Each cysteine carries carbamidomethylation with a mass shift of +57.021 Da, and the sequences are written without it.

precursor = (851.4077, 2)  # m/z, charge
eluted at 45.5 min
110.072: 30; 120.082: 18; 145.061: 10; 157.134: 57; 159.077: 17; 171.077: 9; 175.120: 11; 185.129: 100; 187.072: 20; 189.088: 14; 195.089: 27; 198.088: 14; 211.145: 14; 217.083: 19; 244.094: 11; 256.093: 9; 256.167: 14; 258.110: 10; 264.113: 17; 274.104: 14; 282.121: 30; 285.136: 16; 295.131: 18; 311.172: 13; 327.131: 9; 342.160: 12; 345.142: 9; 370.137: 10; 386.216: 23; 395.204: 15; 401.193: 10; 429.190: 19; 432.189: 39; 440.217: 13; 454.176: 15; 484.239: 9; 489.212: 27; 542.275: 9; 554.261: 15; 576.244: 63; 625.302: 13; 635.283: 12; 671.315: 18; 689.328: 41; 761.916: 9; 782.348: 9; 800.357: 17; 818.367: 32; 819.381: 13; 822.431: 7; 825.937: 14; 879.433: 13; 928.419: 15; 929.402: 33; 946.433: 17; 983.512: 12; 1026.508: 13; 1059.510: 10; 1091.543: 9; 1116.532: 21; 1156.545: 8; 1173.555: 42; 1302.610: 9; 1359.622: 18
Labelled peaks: 185.129 = b_2, 576.244 = y_5, 157.134 = a_2, 1173.555 = y_11, 689.328 = y_6, 432.189 = y_3, 929.402 = y_8-NH3, 818.367 = y_7, 110.072 = imm. H, 282.121 = int(SGH), 489.212 = y_4, 195.089 = int(GH), 1116.532 = y_10, 187.072 = int(GE), 429.190 = int(SGHF), 671.315 = y_6-H2O, 295.131 = y_2, 120.082 = imm. F, 1359.622 = y_13, 800.357 = y_7-H2O, 159.077 = int(AS), 946.433 = y_8, 264.113 = int(SGH-H2O), 285.136 = int(HF), 395.204 = int(LSGH), 928.419 = y_8-H2O, 256.167 = b_3, 274.104 = int(SGE), 625.302 = b_8-H2O, 342.160 = int(GHF), 244.094 = int(GEG), 145.061 = int(SG), 1059.510 = y_9, 258.110 = int(QE), 256.093 = int(SGE-H2O), 1302.610 = y_12, 345.142 = int(ASGE), 1156.545 = y_11-NH3
Best candidate: LAASGEGGLQELSGHFE (99%)
Modified residues: none; Formula: C73H112N20O27; Precursor error: +0.2 ppm; Share of listed intensity explained: 74%; Bonds covered: 14 of 16; From protein: Drebrin (DBN1, Q16643); Protein positions: 43-59; Protein's organism: Homo sapiens; Order not fixed by the main ion series: L1-A2, F16-E17

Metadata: The sample material stems from Homo sapiens. The method of fragmentation was HCD.